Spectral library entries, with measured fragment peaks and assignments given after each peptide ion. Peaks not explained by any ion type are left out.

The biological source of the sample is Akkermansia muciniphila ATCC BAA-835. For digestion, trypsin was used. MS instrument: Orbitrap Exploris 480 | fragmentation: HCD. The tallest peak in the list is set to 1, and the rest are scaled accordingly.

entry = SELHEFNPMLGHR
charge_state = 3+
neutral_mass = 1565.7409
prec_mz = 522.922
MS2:
104.05 (0.086) <imm. M>
110.07 (0.135) <imm. H>
120.08 (0.095) <imm. F>
175.12 (0.222) <y1>
189.09 (0.069) <a2>
217.08 (0.088) <b2>
355.69 (0.178) <y6++>
369.20 (0.463) <y3>
429.19 (0.090) <b7++>
467.22 (0.079) <b4>
477.72 (0.077) <b8++>
482.28 (1.000) <y4>
596.27 (0.161) <b5>
613.32 (0.263) <y5>
710.38 (0.260) <y6>
743.33 (0.152) <b6>
829.38 (0.068) <a7>
840.36 (0.076) <b7-NH3>
857.38 (0.658) <b7>
Confidence: very high, 99%